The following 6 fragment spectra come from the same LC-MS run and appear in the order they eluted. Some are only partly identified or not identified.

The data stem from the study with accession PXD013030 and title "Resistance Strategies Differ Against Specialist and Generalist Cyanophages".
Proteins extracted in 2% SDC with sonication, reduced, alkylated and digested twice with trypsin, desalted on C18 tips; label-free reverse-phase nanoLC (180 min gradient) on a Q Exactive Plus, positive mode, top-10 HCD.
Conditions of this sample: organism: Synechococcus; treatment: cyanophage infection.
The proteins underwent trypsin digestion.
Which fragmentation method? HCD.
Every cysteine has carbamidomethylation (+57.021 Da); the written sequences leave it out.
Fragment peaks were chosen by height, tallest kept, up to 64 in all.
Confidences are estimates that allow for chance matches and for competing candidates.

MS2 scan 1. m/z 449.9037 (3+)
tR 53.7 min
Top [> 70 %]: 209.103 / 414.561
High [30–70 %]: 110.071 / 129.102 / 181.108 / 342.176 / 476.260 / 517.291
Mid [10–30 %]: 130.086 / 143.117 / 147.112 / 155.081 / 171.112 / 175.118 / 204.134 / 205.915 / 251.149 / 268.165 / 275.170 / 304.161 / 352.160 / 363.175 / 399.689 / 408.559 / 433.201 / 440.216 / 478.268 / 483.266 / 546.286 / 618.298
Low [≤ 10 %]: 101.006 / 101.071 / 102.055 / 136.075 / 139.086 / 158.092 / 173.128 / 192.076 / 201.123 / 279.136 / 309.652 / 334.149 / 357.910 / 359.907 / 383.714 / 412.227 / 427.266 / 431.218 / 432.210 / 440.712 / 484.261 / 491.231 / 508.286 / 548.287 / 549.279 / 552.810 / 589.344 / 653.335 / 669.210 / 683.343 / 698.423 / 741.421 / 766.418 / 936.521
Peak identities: -
Potential peptides: none found

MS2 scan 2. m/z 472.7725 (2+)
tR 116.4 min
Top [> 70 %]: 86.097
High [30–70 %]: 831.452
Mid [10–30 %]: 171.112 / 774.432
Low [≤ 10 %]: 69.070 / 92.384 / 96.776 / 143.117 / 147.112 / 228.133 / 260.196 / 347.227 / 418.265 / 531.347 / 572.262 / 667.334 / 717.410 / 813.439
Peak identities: -
Potential peptides: no reliable match

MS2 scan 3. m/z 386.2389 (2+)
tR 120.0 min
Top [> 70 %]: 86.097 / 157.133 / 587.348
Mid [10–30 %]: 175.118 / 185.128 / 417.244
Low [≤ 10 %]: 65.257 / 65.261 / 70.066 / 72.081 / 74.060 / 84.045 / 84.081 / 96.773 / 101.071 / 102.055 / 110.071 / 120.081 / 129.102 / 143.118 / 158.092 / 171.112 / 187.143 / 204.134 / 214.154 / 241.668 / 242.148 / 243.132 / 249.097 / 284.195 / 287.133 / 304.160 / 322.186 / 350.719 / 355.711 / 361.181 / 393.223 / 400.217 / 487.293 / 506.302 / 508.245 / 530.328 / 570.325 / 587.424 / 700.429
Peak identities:
157.13,a2+
587.35,y5+
86.10,immonium L/I
185.13,b2+
175.12,y1+
417.24,y3+
530.33,y4+
242.15,b3+
143.12,int. IG-CO
304.16,y2+
171.11,int. IG
400.22,y3-NH3+
287.13,y2-NH3+
84.05,immonium E-H2O
102.06,immonium E
214.15,a3+
350.72,y6++
158.09,y1-NH3+
243.13,int. LE
570.33,y5-NH3+
700.43,y6+
284.20,int. IGL
Potential peptides:
#1 AIGLLER (probable, 95%)
Explained intensity: 87%; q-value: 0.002; Order not shown by the fragments: none

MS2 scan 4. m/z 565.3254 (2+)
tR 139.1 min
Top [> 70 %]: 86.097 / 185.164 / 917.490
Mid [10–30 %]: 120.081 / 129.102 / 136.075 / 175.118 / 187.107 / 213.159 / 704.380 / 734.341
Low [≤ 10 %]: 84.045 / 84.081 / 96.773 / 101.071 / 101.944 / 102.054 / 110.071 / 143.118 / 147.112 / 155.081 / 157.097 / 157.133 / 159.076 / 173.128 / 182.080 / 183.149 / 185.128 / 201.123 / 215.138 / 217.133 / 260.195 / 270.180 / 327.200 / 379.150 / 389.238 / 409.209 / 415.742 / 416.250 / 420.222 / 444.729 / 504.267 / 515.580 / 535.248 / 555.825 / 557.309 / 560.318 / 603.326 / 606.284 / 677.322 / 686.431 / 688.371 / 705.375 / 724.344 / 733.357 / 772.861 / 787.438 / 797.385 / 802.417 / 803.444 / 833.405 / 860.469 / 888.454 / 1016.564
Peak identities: -
Potential peptides: no confident match

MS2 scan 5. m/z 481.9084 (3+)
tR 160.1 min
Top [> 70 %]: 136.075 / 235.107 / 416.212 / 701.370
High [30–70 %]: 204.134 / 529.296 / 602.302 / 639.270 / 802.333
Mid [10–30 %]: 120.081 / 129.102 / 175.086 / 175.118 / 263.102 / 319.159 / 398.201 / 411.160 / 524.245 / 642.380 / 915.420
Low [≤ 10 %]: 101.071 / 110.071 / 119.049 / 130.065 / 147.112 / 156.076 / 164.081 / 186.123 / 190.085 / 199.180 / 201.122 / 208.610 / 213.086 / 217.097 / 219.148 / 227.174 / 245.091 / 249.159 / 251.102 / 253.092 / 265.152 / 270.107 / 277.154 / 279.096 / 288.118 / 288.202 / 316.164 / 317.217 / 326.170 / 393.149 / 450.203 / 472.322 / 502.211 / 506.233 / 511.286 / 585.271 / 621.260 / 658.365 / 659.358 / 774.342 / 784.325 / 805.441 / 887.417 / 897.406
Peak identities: -
Potential peptides: unknown

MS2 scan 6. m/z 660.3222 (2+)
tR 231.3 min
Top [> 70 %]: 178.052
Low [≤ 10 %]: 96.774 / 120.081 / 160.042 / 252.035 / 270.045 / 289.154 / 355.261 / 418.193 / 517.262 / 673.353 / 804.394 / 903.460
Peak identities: -
Potential peptides: no reliable match